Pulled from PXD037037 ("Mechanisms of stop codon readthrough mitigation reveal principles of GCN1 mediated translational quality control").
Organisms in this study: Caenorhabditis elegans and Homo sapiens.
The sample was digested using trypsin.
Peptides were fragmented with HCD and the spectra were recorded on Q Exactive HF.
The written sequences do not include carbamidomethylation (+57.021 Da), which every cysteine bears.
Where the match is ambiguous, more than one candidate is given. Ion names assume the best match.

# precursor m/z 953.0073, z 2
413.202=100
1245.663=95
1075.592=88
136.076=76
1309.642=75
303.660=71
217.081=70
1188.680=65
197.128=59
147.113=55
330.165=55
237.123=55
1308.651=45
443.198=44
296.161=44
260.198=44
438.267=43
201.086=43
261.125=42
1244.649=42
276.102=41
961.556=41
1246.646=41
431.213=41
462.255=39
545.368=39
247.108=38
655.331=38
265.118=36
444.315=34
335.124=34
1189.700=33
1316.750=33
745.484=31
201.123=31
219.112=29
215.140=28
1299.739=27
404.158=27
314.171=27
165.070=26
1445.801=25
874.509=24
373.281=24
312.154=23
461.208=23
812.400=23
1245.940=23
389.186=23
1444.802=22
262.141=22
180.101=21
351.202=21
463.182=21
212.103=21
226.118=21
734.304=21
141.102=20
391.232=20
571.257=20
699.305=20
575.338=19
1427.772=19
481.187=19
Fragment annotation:
147.113,y1 +K
260.198,y2 +L
373.281,y3 +L
444.315,y4 +A
545.368,y5 +T
745.484,y7 +SL
874.509,y8 +E
961.556,y9 +S
1075.592,y10 +N
1188.680,y11 +L
1316.750,y12 +Q
1444.802,y13 +Q
201.086,b2 +EA
314.171,b3 +L
461.208,b4 +M[+15.9949]
1427.772,y13-NH3
296.161,b3-H2O
443.198,b4-H2O
571.257,b5-H2O
699.305,b6-H2O
812.400,b7-H2O
389.186,int(LM[+15.9949]Q)
404.158,int(M[+15.9949]QQ)
1445.801,y13 M+1
First choice: EALM[+15.9949]QQLNSESLTALLK
Estimated probability: 90%
Modified residues: oxidation on M4 | Molecular formula: C81H141N21O29S | Mass error: +4.0 ppm | Intensity explained: 35% | Bonds covered: 14 of 16 | Taxon: Homo sapiens | Precursor neutral mass: 1904.000 Da | Residues whose order the peaks leave open: E1-A2, S11-L12
Further peaks fit a co-eluting peptide: TDITYPAGFM[+15.9949]DVISIDK, 2+, precursor 951.46. Ions: b2 217.081, y2 262.141, b3 330.165, b4 431.213, y4 462.255, y5 575.338, y12 1308.651